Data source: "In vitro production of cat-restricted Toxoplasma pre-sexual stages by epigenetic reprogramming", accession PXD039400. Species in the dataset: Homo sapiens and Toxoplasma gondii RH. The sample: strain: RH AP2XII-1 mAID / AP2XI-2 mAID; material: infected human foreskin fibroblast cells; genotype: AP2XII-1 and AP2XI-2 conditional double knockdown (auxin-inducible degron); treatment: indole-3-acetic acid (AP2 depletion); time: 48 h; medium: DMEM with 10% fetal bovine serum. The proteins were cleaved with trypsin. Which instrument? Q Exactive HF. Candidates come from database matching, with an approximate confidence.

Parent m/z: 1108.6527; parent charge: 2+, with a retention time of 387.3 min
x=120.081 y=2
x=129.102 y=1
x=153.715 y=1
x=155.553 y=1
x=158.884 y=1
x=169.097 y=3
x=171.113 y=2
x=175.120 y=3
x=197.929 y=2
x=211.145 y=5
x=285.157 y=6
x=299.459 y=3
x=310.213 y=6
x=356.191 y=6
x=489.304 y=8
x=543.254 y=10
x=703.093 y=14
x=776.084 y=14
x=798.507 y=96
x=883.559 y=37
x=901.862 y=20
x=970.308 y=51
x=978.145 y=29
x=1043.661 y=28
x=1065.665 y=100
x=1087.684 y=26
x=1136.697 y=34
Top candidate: GINALGFFFLAPAVPLVLQTK [90%]
Mods: none
Chemical formula: C109H170N24O25
Theoretical neutral mass: 2215.2769 Da
Species: Toxoplasma gondii
Measured neutral mass: 2215.291 Da
What each peak is: 120.08 [imm. F], 129.10 [y1-H2O], 169.10 [int. AP], 171.11 [b2], 211.15 [int. PL], 285.16 [b3], 310.21 [int. VPL], 356.19 [b4], 489.30 [y4], 798.51 [y7], 1065.67 [y10], 1136.70 [y11]